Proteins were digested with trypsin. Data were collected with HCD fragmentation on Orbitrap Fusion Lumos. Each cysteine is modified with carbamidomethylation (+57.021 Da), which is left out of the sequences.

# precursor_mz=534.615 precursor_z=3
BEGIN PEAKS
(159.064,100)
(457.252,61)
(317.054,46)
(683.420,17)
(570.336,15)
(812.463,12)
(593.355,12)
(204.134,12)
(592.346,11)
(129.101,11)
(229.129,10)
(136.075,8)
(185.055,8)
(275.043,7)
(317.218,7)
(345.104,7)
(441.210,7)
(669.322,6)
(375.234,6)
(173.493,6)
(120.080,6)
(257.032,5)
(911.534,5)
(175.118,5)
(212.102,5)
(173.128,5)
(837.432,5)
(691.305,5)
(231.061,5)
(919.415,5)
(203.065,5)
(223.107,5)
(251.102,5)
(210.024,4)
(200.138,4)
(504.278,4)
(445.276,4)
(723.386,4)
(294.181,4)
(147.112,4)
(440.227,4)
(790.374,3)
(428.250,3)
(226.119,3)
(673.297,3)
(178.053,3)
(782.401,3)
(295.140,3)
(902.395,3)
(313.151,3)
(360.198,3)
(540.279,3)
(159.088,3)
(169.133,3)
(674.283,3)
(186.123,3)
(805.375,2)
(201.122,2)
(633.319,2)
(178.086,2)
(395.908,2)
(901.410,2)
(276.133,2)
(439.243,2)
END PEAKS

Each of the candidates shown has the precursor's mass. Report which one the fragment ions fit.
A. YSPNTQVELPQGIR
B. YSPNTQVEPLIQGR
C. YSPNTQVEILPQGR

C, which is YSPNTQVEILPQGR. Counting the matched b and y ions gives 9 for A, 9 for B and 12 for C.

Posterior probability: 0.99
Matched peaks: 136.08 is imm(Y) | 175.12 is y1 | 223.11 is a2 | 229.13 is y4 2+ | 251.10 is b2 | 295.14 is internal PNT-H2O | 313.15 is internal PNT | 360.20 is y3 | 439.24 is y4-H2O | 440.23 is y4-NH3 | 441.21 is internal PNTQ | 457.25 is y4 | 540.28 is internal PNTQV | 570.34 is y5 | 669.32 is internal PNTQVE | 673.30 is b6-H2O | 674.28 is b6-NH3 | 683.42 is y6 | 691.31 is b6 | 790.37 is b7 | 812.46 is y7 | 901.41 is b8-H2O | 902.40 is b8-NH3 | 911.53 is y8 | 919.42 is b8